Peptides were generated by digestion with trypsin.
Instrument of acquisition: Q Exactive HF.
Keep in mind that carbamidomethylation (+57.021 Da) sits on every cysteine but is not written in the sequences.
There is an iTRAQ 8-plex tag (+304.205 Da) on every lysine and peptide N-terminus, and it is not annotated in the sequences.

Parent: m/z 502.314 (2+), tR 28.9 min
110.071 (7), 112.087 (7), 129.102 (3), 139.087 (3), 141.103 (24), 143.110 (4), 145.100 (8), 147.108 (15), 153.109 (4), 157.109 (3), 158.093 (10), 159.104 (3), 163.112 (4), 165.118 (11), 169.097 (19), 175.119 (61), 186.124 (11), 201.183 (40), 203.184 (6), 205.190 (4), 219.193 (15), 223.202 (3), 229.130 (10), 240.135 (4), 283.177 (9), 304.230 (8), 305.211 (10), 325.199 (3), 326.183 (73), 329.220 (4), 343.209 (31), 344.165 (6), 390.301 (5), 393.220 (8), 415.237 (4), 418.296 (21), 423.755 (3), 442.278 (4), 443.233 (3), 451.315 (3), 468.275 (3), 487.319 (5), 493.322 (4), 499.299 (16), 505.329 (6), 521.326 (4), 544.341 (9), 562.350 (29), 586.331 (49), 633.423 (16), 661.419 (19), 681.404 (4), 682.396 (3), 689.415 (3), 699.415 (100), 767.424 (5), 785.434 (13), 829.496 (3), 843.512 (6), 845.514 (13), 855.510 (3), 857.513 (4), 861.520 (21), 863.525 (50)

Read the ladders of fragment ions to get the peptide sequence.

The precursor ion at m/z 502.314 carries charge 2+, so its neutral mass is 1002.613 Da.

The y series goes from the C-terminus, and its starting value is water plus a proton (19.018):
y1 175.119: +156.101 = R
y3 343.209: +168.090 = a gap that fits A + P (order open)
y4 442.278: +99.069 = V
y5 499.299: +57.021 = G
y6 586.331: +87.032 = S
Spacing between the final y ion and MH+: 417.29 = L/I with the terminal +304.21

We read the b series from the N-terminus, starting from a proton (1.007):
b1 418.296: +417.289 = L/I with the terminal +304.21
b2 505.329: +87.033 = S
b3 562.350: +57.021 = G
b4 661.419: +99.069 = V
End of the b ladder to MH+ - H2O: 324.19 = a stretch of undetermined residues

From these steps alone: LSGV{168.090}R. L stands for leucine or isoleucine, which have the same mass.

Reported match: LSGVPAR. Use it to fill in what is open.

168.090 Da is PA, whose residues add up to 168.090.
Whole peptide: calculated 1002.613 Da, measured 1002.613.

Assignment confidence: 0.99
Matched peaks:
112.087 immonium R-NH3
141.103 PA-CO internal
157.109 y1-H2O+
158.093 y1-NH3+
169.097 PA internal
175.119 y1+
229.130 y2-NH3+
305.211 tag ion
325.199 y3-H2O+
326.183 y3-NH3+
343.209 y3+
390.301 a1+
418.296 b1+
442.278 y4+
487.319 b2-H2O+
499.299 y5+
505.329 b2+
544.341 b3-H2O+
562.350 b3+
586.331 y6+
633.423 a4+
661.419 b4+